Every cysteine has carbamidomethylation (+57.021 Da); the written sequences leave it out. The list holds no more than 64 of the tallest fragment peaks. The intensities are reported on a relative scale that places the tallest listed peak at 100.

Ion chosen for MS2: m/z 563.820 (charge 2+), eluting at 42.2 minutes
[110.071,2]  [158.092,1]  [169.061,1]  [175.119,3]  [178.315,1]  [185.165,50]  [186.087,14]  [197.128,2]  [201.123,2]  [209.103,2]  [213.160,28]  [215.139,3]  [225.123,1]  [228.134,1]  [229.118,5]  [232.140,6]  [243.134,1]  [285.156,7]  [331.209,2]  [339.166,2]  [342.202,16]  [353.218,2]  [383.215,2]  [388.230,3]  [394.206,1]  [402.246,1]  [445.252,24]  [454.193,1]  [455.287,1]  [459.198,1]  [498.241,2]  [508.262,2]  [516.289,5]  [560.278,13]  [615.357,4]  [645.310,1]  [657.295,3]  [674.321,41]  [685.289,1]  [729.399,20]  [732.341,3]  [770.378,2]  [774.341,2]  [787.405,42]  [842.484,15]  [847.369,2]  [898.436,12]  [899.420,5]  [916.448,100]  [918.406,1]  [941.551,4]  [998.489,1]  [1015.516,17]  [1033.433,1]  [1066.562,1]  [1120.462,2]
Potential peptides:
#1 ANVINVNVQR, 99%
Calculated monoisotopic mass: 1125.6255 Da | Intensity explained: 16% | Bond coverage: 7 of 9 | Precursor neutral mass: 1125.625 Da | Specificity: one end was not made by the enzyme | Stretches of unproven order: A1-N2, V8-Q9
Interpreted peaks: 729.399 [y6]; 842.484 [y7]; 186.087 [b2]; 285.156 [b3]; 516.289 [y4]; 941.551 [y8]; 615.357 [y5]; 175.119 [y1]; 169.061 [b2-NH3]; 402.246 [y3]; 158.092 [a2]

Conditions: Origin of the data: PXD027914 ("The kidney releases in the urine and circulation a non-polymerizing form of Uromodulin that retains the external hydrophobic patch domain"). The sample: organism: Homo sapiens; method: Orbitrap Fusion Lumos, trypsin digest, EThcD. The protein sample was treated with trypsin for digestion. Ion dissociation was performed by HCD.